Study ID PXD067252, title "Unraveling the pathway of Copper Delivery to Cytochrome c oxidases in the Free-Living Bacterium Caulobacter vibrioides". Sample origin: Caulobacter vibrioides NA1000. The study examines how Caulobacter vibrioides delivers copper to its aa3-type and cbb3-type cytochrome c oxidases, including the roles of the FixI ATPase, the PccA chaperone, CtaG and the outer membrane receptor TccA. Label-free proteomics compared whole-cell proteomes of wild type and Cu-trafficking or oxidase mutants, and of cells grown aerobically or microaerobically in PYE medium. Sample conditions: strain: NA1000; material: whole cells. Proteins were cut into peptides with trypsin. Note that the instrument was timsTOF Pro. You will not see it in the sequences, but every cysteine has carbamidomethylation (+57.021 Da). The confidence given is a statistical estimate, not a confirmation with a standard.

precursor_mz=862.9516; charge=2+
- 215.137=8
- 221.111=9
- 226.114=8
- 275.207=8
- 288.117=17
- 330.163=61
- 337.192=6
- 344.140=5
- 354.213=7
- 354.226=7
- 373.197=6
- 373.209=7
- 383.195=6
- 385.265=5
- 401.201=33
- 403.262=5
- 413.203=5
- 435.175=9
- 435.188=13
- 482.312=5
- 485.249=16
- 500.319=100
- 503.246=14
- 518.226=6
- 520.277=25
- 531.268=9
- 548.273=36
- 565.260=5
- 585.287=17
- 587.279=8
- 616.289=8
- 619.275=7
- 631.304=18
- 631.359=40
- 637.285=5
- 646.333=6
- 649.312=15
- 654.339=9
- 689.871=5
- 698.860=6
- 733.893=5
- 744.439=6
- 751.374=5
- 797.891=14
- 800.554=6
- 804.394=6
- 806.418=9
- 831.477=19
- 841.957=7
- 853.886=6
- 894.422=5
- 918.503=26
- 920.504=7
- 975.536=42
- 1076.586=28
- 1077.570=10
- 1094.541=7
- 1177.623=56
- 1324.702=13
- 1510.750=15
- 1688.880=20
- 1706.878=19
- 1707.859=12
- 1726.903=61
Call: LTDAFTTGSSIMPQKK
Assignment confidence: confident
Modified residues: none; Formula: C75H125N19O25S; Precursor mass error: +4.2 ppm; Matched intensity: 66%; Bond coverage: 14 of 15; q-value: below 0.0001; Protein: Argininosuccinate lyase (argH, Q9A683); Observed mass: 1723.889 Da; Residues the ladder does not order: none
Labelled peaks: 215.137 is b2; 275.207 is y2; 288.117 is internal-TDA; 330.163 is b3; 354.213 is internal-PQK; 373.209 is a4; 383.195 is b4-H2O; 401.201 is b4; 403.262 is y3; 435.188 is internal-TDAF; 482.312 is y4-H2O; 500.319 is y4; 520.277 is a5; 548.273 is b5; 631.304 is b6-H2O; 631.359 is y5; 649.312 is b6; 654.339 is y12-NH3²⁺; 744.439 is y6; 797.891 is y15-NH3²⁺; 806.418 is y15²⁺; 831.477 is y7; 894.422 is b9; 918.503 is y8; 975.536 is y9; 1076.586 is y10; 1094.541 is b11; 1177.623 is y11; 1324.702 is y12; 1510.750 is y14